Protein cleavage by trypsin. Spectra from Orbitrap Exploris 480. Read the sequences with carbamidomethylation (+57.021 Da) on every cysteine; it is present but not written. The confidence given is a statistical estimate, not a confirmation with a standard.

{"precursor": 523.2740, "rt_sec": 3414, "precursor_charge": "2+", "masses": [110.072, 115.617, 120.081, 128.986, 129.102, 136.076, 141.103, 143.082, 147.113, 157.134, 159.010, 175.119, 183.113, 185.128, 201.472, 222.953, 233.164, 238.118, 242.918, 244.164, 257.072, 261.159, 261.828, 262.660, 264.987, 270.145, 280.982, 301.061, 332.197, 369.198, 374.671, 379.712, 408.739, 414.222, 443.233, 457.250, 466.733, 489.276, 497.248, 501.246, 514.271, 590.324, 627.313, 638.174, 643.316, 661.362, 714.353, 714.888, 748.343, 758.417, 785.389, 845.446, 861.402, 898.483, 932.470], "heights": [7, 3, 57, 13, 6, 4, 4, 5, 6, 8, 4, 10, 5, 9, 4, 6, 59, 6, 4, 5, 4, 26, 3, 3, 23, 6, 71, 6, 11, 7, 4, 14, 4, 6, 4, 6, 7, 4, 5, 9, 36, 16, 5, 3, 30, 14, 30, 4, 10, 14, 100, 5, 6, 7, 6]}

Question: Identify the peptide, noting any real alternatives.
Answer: FLAAEGPNAR
ID confidence: 99%

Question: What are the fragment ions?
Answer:
y8: 785.389
a2: 233.164
F immonium: 120.081
y5: 514.271
y6: 643.316
y7: 714.353
b2: 261.159
b3: 332.197
y1: 175.119
internal-LA: 185.128
internal-LA-CO: 157.134
y9: 898.483
y4: 457.250
internal-AA: 143.082
y5-NH3: 497.248

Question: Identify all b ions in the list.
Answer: b2 and b3.

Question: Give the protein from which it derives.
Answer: Peroxisomal biogenesis factor 2 (PEX2, P32800), residues 130 to 139.

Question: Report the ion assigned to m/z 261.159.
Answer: The peak at m/z 261.159 comes from b2, that is, the first 2 residues (FL), charge 1+.

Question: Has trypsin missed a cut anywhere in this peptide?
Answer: No site was missed.